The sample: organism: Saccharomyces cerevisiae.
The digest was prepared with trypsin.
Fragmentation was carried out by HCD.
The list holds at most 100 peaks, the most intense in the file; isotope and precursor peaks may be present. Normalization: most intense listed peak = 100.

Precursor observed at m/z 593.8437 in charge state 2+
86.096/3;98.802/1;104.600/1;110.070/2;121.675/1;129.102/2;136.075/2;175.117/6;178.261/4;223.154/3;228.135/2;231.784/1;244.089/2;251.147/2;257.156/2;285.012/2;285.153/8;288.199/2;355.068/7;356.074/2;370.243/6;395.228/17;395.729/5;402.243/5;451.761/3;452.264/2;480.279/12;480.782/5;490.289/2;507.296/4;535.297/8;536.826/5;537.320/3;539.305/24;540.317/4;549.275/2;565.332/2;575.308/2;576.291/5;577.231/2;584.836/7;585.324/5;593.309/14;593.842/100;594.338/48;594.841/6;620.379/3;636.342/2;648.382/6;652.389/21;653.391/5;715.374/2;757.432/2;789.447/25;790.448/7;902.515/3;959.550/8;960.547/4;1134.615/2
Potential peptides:
1. GGIGLHIHNIR [confident, 99%]
PTMs: none
Elemental formula: C52H87N19O13
Intensity explained: 69%
Order not shown by the fragments: none
Annotation: 86.096 is Imm-L/I; 110.070 is Imm-H; 175.117 is y1+; 223.154 is internal LH-CO; 228.135 is b3+; 251.147 is internal LH; 285.153 is b4+; 288.199 is y2+; 395.228 is y6++; 395.729 is y6++ M+1; 402.243 is y3+; 451.761 is y7++; 452.264 is y7++ M+1; 480.279 is y8++; 480.782 is y8++ M+1; 535.297 is b6+; 536.826 is y9++; 539.305 is y4+; 565.332 is y10++; 584.836 is precursor-H2O++; 585.324 is precursor-NH3++; 593.842 is precursor++; 648.382 is b7+; 652.389 is y5+; 653.391 is y5+ M+1; 789.447 is y6+; 790.448 is y6+ M+1; 902.515 is y7+; 959.550 is y8+; 960.547 is y8+ M+1